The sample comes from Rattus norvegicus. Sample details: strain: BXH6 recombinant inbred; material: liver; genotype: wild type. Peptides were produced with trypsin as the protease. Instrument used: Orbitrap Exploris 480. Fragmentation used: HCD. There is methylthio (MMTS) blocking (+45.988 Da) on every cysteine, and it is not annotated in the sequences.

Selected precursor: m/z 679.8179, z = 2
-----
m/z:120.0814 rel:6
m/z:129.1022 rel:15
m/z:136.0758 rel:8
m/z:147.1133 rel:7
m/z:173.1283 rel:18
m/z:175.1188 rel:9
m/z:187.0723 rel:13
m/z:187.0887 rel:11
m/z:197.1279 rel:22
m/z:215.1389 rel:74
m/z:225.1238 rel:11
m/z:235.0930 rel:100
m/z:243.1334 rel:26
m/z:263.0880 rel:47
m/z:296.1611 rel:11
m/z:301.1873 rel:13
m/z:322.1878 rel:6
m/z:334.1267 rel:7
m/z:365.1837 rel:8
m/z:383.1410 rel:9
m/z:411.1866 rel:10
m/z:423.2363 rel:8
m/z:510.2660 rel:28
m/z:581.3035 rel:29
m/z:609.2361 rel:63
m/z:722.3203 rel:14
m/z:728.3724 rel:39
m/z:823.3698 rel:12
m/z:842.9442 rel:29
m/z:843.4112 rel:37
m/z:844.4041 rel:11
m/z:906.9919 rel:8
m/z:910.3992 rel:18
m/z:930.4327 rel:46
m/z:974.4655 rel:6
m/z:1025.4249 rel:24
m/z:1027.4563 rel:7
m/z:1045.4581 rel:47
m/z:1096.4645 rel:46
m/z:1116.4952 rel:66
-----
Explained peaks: 120.08 (imm. F), 175.12 (y1), 187.07 (internal AD), 215.14 (a2), 225.12 (b2-H2O), 243.13 (b2), 296.16 (b3-H2O), 322.19 (y2), 411.19 (b4-H2O), 423.24 (y3), 510.27 (y4), 581.30 (y5), 728.37 (y6), 930.43 (y8), 1027.46 (y9-H2O), 1045.46 (y9), 1116.50 (y10)
Peptide candidates:
#1 ELADSDFASTFR (99%)
Mods: none
Formula: C59H87N15O22
Calculated mass: 1357.6150 Da
Intensity explained: 45%
Protein match: COP9 signalosome subunit 7A (Cops7a, G3V8Z9)
Position in protein: 73-84
Order not shown by the fragments: E1-L2, S5-D6